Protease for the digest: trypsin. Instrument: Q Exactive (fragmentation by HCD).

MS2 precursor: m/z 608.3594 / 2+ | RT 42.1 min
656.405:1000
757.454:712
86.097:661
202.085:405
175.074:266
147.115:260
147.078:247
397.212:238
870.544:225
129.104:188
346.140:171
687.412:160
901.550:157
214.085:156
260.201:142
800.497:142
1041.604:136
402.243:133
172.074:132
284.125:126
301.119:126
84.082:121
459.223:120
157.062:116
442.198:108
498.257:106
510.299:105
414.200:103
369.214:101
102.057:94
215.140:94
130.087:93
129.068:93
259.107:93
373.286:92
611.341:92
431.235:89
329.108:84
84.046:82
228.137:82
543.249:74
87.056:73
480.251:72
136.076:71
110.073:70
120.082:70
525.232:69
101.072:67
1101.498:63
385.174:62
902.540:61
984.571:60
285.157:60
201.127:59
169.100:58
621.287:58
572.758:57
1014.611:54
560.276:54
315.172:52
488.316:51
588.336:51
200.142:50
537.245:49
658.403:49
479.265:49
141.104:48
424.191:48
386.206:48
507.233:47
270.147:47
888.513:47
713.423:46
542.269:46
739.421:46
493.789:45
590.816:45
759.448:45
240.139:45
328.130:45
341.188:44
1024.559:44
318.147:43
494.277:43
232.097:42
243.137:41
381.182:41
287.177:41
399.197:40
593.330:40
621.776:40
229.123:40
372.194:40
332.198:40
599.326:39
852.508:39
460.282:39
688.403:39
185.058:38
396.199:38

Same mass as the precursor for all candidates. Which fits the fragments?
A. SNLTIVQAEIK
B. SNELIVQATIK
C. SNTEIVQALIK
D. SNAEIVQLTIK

Best fit: A

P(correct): 0.99
Annotated peaks: immonium L/I at 86.097, b2 at 202.085, y1 at 147.115, y1-H2O at 129.104, y6 at 687.412, y8 at 901.550, y2 at 260.201, y7 at 800.497, immonium K-NH3 at 84.082, immonium E at 102.057, y1-NH3 at 130.087, b6-NH3 at 611.341, immonium E-H2O at 84.046, immonium N at 87.056, immonium Q at 101.072, b3 at 315.172, y5 at 588.336, a3 at 287.177, b4-NH3 at 399.197, y4 at 460.282, b2-NH3 at 185.058